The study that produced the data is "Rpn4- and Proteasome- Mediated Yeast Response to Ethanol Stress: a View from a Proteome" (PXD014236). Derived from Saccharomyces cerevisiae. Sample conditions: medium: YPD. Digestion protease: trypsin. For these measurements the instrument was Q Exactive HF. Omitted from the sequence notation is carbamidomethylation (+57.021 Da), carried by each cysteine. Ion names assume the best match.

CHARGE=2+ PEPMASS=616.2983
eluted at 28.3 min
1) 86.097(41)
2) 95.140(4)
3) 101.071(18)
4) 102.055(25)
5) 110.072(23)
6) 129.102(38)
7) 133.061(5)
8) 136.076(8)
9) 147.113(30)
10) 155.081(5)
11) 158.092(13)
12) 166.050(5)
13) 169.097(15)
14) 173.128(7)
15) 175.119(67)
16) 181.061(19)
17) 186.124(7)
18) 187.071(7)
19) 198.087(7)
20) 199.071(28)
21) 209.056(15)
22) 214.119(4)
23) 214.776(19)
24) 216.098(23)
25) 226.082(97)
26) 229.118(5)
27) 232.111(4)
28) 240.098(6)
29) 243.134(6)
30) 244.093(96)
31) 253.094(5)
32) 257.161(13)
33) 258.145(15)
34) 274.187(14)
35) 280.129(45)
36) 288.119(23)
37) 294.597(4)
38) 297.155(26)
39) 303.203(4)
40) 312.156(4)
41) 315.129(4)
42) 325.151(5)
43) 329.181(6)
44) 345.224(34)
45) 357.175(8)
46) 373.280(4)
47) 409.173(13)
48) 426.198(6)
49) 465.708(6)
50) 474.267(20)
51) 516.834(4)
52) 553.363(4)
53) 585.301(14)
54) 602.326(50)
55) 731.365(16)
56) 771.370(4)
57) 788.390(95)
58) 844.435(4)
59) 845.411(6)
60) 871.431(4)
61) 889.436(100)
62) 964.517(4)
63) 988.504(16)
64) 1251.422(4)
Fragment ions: 175.119 = y1 +R | 274.187 = y2 +V | 345.224 = y3 +A | 474.267 = y4 +E | 602.326 = y5 +Q | 731.365 = y6 +E | 788.390 = y7 +G | 889.436 = y8 +T | 988.504 = y9 +V | 244.093 = b2 +EN | 158.092 = y1-17 | 257.161 = y2-17 | 585.301 = y5-17 | 771.370 = y7-17 | 871.431 = y8-18 | 226.082 = b2-18 | 325.151 = b3-18 | 426.198 = b4-18 | 102.055 = a1 | 216.098 = a2 | 186.124 = internal NV-28 | 187.071 = internal GE | 214.119 = internal NV | 258.145 = internal VTG | 288.119 = internal TGE | 315.129 = internal GEQ | 101.071 = immonium Q
Candidate sequences:
1. ENVTGEQEAVR [99%]
Mods: none
Mass error: -1.6 ppm
Bonds covered: 9 of 10
Source protein: Uncharacterized protein YFR016C (YFR016C, P43597)
Neutral mass: 1230.582 Da